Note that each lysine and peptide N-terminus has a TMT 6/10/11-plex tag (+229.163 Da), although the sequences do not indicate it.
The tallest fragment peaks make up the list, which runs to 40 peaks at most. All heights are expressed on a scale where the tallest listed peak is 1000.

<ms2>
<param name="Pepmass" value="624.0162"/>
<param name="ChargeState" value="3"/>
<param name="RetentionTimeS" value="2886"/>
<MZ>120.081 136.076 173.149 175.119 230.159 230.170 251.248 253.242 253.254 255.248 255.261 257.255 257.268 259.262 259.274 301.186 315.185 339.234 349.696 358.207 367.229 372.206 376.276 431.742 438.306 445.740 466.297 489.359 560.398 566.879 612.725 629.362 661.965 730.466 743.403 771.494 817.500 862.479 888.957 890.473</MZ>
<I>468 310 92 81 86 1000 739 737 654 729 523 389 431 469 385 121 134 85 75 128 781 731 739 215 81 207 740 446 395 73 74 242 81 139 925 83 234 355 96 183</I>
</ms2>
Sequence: HVYNFVSSM[+15.9949]ALK
Match confidence: almost certain
Other candidates: none found
Theoretical neutral mass: 1869.0224 Da | Error: +2.3 ppm | Bond coverage: 8 of 11
Assignments:
230.170: cleaved tag
743.403: b4
367.229: b1
466.297: b2
376.276: y1
372.206: b4²⁺
120.081: Imm-F
489.359: y2
560.398: y3
862.479: a5
136.076: Imm-Y
629.362: b3
817.500: y6-CH4SO
445.740: b5²⁺
890.473: b5
730.466: y5-CH4SO
315.185: b3²⁺
339.234: a1
438.306: a2

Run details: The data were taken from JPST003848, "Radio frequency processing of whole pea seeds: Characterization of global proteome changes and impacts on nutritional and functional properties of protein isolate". Sample organism: Lathyrus oleraceus subsp. oleraceus. Recorded for this sample: material: seed protein isolate. Digestion protease: trypsin. Instrument: Q Exactive.